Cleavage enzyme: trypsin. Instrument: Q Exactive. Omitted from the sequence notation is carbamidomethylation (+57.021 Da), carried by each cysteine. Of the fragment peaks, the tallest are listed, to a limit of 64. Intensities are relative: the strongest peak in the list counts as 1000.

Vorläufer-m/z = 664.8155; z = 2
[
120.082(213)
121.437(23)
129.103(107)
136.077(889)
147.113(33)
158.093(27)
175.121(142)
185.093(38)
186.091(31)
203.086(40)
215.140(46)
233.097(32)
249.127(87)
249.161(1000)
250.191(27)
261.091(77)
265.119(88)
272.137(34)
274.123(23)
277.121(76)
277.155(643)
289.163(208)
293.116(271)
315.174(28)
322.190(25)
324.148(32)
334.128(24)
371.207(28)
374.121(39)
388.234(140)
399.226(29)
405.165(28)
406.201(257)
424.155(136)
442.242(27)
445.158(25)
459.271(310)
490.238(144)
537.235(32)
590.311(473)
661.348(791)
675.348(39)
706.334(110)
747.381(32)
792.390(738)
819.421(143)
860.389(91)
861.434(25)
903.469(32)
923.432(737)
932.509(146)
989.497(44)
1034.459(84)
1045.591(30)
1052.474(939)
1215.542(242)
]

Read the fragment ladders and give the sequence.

The precursor ion (m/z 664.8155, charge 2+) has a neutral mass of 1327.616 Da.

y ladder from the C-terminus, baseline water + proton = 19.018:
y1 175.121: +156.103 = R
y ion 289.163: +114.042 = a gap consistent with N, or G + G
y ion 388.234: +99.071 = V
y ion 459.271: +71.037 = A
y ion 590.311: +131.040 = M
y ion 661.348: +71.037 = A
y ion 792.390: +131.042 = M
y ion 923.432: +131.042 = M
y ion 1052.474: +129.042 = E
y ion 1215.542: +163.068 = Y
Gap between the last y ion and the whole peptide (MH+): 113.08 = L/I

b series from the N-terminal end, starting value H+ (1.007):
b2 277.155: +276.148 = a gap that could be L/I + Y
b3 406.201: +129.046 = E
b4 537.235: +131.034 = M

Together the steps give LYEMMAMAV{114.042}R, with each open stretch written as its mass. L stands for leucine or isoleucine, which have the same mass.

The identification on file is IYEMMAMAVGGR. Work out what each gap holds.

- GG: calculated 114.043, observed 114.042
Whole peptide: calculated 1327.609 Da, measured 1327.616.

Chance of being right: 0.99
Interpreted peaks: a_2 (249.161) | y_10 (1052.474) | imm. Y (136.077) | y_7 (661.348) | y_8 (792.390) | y_9 (923.432) | b_2 (277.155) | y_6 (590.311) | y_5 (459.271) | internal YE (293.116) | b_3 (406.201) | y_11 (1215.542) | y_3 (289.163) | y_1 (175.121) | y_4 (388.234) | internal YEM (424.155) | internal YE-CO (265.119) | y_10-H2O (1034.459) | internal EM (261.091) | internal MA (203.086) | y_3-NH3 (272.137) | internal EM-CO (233.097) | b_4 (537.235) | y_4-NH3 (371.207) | internal MAMA (405.165) | y_1-NH3 (158.093) | y_5-NH3 (442.242) | internal MMA (334.128) | internal AMA (274.123)